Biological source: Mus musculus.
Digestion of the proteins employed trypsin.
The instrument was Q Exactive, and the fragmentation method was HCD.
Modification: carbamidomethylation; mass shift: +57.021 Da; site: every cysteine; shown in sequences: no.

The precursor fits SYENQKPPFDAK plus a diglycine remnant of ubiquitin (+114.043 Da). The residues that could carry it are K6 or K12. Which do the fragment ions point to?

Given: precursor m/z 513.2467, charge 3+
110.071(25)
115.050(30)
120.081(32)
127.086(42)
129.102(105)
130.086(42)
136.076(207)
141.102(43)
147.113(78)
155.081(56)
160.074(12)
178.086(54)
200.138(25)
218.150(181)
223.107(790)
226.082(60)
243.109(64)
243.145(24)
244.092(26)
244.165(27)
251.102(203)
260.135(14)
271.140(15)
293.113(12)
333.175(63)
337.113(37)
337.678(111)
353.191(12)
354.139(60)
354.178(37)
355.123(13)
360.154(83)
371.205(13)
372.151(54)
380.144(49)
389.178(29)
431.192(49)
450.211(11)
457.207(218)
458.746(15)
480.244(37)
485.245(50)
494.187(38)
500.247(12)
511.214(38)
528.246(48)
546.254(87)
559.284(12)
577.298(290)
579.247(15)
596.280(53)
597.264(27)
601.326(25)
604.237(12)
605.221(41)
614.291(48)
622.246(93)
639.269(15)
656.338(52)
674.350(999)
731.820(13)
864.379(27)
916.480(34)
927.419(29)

y2 at 218.150, y5 at 577.298 and y6 at 674.350: consistent with K6, not with K12. The answer is K6, corresponding to SYENQK[GG]PPFDAK.

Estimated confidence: 99%
Peak identities:
m/z 120.08: imm. F
m/z 129.10: y1-H2O
m/z 130.09: y1-NH3
m/z 136.08: imm. Y
m/z 147.11: y1
m/z 200.14: y2-H2O
m/z 218.15: y2
m/z 223.11: a2
m/z 226.08: internal EN-H2O
m/z 243.11: internal NQ
m/z 244.09: internal EN
m/z 251.10: b2
m/z 293.11: internal YE
m/z 333.18: y3
m/z 337.68: y6++
m/z 354.14: internal ENQ-H2O
m/z 360.15: internal PFD
m/z 371.21: internal QK[GG]
m/z 372.15: internal ENQ
m/z 380.14: b3
m/z 431.19: internal PFDA
m/z 457.21: internal PPFD
m/z 458.75: y7++
m/z 480.24: y4
m/z 485.25: internal NQK[GG]
m/z 494.19: b4
m/z 528.25: internal PPFDA
m/z 559.28: y5-H2O
m/z 577.30: y5
m/z 604.24: b5-H2O
m/z 605.22: b5-NH3
m/z 614.29: internal ENQK[GG]
m/z 622.25: b5
m/z 656.34: y6-H2O
m/z 674.35: y6
m/z 864.38: b6
m/z 916.48: y7